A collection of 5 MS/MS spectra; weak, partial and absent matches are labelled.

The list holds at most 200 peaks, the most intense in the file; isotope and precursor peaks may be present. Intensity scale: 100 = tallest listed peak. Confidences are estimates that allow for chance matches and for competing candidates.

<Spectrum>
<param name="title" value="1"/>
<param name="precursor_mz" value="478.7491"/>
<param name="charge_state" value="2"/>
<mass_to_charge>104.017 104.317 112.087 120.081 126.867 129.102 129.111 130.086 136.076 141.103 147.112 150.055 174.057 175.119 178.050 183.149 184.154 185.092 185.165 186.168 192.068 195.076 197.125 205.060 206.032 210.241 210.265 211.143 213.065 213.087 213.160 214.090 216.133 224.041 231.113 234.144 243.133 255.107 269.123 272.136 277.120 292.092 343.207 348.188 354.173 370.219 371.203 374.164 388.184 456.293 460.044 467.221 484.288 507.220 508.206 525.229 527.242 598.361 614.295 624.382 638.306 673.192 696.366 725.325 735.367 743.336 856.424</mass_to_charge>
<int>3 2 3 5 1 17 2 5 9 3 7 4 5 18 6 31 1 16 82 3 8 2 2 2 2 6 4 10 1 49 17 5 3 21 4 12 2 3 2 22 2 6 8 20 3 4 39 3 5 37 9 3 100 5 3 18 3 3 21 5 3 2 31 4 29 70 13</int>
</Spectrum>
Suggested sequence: VIEFYER picked at isotope +1
Confidence: secure
Calculated mass: 954.4811 Da | Intensity explained: 29% | Organism: Bacillus subtilis
Annotated peaks: imm(R-NH3) (112.087); imm(F) (120.081); imm(Y) (136.076); y1 (175.119); a2 (185.165); a2 isotope (186.168); b2 (213.160); y3 (467.221); y4 (614.295); y5-H2O (725.325); y5 (743.336); y6 (856.424)

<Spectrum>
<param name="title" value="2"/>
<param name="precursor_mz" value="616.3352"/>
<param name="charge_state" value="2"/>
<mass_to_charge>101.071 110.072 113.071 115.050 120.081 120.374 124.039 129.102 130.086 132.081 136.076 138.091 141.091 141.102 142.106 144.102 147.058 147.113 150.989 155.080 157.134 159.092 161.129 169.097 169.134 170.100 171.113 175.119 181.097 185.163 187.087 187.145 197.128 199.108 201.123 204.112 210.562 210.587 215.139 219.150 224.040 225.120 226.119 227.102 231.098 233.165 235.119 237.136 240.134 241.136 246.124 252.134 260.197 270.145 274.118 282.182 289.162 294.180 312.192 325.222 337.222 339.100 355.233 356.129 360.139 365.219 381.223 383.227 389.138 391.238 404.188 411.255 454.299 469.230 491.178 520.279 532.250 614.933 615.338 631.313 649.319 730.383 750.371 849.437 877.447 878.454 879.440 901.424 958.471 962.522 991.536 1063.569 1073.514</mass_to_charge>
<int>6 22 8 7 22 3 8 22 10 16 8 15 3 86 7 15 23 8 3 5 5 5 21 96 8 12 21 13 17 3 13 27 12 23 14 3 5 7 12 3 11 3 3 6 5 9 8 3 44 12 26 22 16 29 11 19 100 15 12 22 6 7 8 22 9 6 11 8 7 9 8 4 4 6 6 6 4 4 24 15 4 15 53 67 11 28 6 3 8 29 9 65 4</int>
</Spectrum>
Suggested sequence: not identified

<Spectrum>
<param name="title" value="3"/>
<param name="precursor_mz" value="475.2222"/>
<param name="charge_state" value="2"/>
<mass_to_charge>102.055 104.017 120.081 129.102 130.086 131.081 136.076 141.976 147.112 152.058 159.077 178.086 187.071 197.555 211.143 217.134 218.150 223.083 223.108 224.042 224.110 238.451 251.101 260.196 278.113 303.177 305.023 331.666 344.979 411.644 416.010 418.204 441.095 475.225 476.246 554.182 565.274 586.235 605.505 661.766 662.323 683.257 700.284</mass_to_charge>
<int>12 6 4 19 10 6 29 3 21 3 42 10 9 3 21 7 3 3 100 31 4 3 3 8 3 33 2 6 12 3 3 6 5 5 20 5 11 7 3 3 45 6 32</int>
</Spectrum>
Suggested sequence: TGEPFDNR[+14.0157]
Confidence: favoured
Other candidates: TGEPFD[+14.0157]NR, outside chance
Organism: Bacillus subtilis
Annotated peaks, assuming the first: imm(E) (102.055); imm(F) (120.081); a2 (131.081); b2 (159.077); y2 (303.177); y5²⁺ (331.666); y3 (418.204); precursor²⁺ (475.225); y4 (565.274); y5 (662.323)

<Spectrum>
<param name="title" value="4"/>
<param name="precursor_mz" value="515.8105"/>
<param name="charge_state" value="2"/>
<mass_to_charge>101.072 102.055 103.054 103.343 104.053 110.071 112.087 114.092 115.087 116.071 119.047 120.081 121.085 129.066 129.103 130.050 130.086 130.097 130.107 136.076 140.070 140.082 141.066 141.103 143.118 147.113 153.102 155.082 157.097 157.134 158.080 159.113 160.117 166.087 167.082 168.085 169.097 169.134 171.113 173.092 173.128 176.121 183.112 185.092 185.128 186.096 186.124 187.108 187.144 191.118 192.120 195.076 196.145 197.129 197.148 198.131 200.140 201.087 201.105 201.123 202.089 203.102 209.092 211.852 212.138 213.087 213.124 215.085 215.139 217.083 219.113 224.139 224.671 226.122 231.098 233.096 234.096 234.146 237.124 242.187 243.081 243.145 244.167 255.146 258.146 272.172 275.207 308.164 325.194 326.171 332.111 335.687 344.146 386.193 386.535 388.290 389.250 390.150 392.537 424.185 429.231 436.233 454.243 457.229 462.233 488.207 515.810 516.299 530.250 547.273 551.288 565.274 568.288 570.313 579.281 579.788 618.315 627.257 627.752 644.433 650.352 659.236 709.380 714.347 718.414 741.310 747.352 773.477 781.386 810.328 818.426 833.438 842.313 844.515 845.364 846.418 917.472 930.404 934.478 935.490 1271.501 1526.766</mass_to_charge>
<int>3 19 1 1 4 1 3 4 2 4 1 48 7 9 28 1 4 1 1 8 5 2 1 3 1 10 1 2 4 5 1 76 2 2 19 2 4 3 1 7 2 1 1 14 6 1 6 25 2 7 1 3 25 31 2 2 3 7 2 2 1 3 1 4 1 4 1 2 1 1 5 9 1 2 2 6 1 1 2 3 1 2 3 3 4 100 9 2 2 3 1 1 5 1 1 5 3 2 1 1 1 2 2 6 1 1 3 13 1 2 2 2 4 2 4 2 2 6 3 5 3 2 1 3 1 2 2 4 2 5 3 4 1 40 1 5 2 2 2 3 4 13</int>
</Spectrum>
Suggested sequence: SVAEE[+14.0157]IIKK
Confidence: probable
Calculated mass: 1029.6070 Da | Precursor mass error: -0.5 ppm | Intensity explained: 31% | Organism: Bacillus subtilis
Annotated peaks: imm(E) (102.055); y1-H2O (129.103); y1-NH3 (130.086); y1 (147.113); a2 (159.113); a2 isotope (160.117); b2-H2O (169.097); b2 (187.108); b3 (258.146); y2 (275.207); int(AEE[+14.0157]) (344.146); int(EE[+14.0157]I) (386.193); y3 (388.290); int(AEE[+14.0157]I) (457.229); precursor²⁺ (515.810); b5 (530.250); y5 (644.433); y6 (773.477); y7 (844.515)

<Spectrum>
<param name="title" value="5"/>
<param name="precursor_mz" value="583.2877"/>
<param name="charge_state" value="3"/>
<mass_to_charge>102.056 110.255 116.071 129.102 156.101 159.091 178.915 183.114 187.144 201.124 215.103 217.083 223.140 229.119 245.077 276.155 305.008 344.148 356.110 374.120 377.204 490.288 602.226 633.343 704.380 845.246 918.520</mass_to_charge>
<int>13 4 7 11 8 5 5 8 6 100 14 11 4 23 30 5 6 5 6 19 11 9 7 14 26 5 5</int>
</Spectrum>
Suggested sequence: DIDEEVETLAE[+14.0157]LTEK
Confidence: probable
Calculated mass: 1746.8411 Da | Precursor mass error: +0.1 ppm | Intensity explained: 84% | Organism: Bacillus subtilis
Annotated peaks: imm(E) (102.056); y1-H2O (129.102); a2 (201.124); int(AE[+14.0157]) (215.103); int(DE-CO) (217.083); b2 (229.119); int(DE) (245.077); y2 (276.155); b3 (344.148); int(DEE-H2O) (356.110); int(DEE) (374.120); y3 (377.204); y4 (490.288); b5 (602.226); y5 (633.343); y6 (704.380); y8 (918.520)

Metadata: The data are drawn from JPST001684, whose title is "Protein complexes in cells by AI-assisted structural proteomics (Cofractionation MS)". Sample: Bacillus subtilis subsp. subtilis str. 168. The protease used was trypsin. Acquisition instrument: Q Exactive.